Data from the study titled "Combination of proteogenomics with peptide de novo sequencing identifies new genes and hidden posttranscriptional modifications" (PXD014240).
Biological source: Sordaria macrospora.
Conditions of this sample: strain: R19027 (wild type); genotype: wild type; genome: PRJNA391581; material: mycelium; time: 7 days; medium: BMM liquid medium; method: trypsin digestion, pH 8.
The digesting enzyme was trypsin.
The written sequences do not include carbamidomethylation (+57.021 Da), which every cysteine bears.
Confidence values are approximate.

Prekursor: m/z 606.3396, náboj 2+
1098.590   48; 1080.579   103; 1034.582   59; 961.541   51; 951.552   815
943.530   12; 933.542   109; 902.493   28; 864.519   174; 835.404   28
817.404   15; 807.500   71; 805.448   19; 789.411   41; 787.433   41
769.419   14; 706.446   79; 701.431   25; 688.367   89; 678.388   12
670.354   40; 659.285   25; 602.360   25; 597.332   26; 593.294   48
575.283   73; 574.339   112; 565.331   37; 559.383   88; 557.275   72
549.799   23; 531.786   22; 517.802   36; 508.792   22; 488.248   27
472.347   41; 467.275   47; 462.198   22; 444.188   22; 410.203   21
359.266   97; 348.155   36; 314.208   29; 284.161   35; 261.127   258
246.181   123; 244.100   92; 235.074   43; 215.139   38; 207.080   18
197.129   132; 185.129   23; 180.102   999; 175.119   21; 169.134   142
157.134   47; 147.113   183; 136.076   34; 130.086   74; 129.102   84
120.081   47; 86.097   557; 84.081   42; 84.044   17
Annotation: {"84.081": "Imm-K-NH3", "86.097": "Imm-L/I", "120.081": "Imm-F", "129.102": "y1-H2O", "130.086": "y1-NH3", "147.113": "y1", "197.129": "b2-CH4SO", "207.080": "internal-M[Oxidation]S-CO", "235.074": "internal-M[Oxidation]S", "246.181": "y2", "261.127": "b2", "284.161": "b3-CH4SO", "314.208": "internal-SLL", "348.155": "b3", "359.266": "y3", "467.275": "y9-H2O^2", "472.347": "y4", "517.802": "y10-CH4SO^2", "549.799": "y10^2", "559.383": "y5", "574.339": "p-CH4SO^2", "597.332": "p-H2O^2", "706.446": "y6", "789.411": "b8-CH4SO", "807.500": "y7", "835.404": "b8-H2O", "864.519": "y8", "902.493": "b9-CH4SO", "933.542": "y9-H2O", "951.552": "y9", "1034.582": "y10-CH4SO", "1080.579": "y10-H2O", "1098.590": "y10"}
Putative peptide: LM[Oxidation]SGTFSLLVK (confident)
Calculated mass: 1210.6631 Da
Share of listed intensity explained: 63%
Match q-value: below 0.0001
From protein: HECT-type E3 ubiquitin transferase (SMACR_06263, A0A8S8ZDN5)
Organism: Sordaria macrospora
Neutral mass: 1210.665 Da
Residues whose order the peaks leave open: none